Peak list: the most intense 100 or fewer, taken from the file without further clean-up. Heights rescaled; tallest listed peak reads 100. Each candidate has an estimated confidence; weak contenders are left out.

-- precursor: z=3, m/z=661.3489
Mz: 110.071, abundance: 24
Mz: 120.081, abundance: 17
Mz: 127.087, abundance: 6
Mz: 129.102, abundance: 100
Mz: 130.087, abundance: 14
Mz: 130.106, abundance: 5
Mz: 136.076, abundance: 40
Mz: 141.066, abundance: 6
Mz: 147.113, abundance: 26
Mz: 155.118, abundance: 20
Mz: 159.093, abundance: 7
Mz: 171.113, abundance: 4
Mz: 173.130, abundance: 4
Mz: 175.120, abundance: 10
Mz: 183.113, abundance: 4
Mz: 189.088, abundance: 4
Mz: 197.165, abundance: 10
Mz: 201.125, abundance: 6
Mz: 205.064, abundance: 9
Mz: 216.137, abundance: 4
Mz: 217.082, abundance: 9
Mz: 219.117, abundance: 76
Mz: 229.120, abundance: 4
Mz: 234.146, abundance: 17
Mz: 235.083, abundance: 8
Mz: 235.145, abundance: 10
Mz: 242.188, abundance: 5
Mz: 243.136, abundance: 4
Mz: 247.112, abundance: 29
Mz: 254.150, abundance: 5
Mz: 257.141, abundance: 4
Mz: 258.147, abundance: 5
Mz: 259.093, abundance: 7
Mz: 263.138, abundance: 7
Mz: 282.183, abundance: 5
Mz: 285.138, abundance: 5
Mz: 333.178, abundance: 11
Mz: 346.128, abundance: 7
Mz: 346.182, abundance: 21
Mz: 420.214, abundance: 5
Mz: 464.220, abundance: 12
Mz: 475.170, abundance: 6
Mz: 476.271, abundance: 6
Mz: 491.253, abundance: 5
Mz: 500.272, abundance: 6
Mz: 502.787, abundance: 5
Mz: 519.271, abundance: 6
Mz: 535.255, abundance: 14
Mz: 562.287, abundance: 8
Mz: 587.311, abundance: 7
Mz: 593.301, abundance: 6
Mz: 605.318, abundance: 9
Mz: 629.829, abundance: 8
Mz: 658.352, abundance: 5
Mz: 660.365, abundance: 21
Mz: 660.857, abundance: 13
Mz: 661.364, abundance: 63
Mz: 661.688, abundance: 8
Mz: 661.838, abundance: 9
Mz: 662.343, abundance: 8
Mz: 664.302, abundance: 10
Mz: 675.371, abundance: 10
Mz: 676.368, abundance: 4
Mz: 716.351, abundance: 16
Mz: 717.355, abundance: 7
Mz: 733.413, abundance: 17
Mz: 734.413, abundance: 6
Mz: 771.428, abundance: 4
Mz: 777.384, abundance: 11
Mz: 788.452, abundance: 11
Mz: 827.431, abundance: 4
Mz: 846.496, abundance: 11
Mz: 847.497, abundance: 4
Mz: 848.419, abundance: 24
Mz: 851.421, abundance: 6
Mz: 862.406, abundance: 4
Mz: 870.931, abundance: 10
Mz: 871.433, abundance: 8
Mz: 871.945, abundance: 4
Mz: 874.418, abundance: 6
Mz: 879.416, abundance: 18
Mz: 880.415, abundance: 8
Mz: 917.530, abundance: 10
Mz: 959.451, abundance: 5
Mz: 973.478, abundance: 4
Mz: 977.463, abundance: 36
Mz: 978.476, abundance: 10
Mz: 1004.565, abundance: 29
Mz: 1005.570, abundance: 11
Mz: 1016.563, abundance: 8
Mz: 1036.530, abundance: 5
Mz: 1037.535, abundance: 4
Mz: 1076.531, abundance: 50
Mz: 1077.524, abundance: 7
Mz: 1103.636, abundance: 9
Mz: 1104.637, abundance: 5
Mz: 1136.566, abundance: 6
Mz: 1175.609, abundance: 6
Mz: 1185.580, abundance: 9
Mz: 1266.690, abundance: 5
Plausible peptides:
* KISEEEYVSAIKEEISK (confident, 99%)
Calculated mass: 1981.0256 Da
Error: -0.3 ppm
Intensity explained: 37%
Cleavages seen: 13 of 16
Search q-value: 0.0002
Measured neutral mass: 1981.025 Da
Order taken from the database: K1-I2, E14-I15
Marked peaks:
129.102: y1-H2O
130.087: y1-NH3
130.106: y1-H2O iso1
136.076: imm(Y)
147.113: y1
216.137: y2-H2O
234.146: y2
242.188: b2
258.147: internal VSA
346.128: internal SEE
475.170: internal SEEE
476.271: y4
500.272: internal IKEE
502.787: y9^2+
587.311: b5
605.318: y5
716.351: b6
717.355: b6 iso1
733.413: y6
734.413: y6 iso1
827.431: y14^2+
846.496: y7
847.497: y7 iso1
851.421: a7
870.931: y15^2+
871.433: y15^2+ iso1
879.416: b7
880.415: b7 iso1
917.530: y8
1004.565: y9
1005.570: y9 iso1
1103.636: y10
1104.637: y10 iso1
1136.566: b10
1266.690: y11
Probably co-isolated: M(ox)VVEALEAMGEK, charge 2, m/z 661.82; its peaks: b2 247.112, y3 333.178, b3 346.182, y4 464.220, y5 535.255, y6 664.302, y7 777.384, y8 848.419, y9 977.463, y10 1076.531, y11 1175.609

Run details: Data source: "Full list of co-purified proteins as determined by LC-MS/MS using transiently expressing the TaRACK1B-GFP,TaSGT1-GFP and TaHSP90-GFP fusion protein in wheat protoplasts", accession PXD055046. Organism: Triticum aestivum. Conditions of this sample: material: protoplasts; genotype: transient expression of TaSGT1-GFP; treatment: bait TaSGT1-GFP; time: 16 h after transfection; extract: immunoprecipitation eluate. Enzyme: trypsin. Fragment ions were generated by HCD.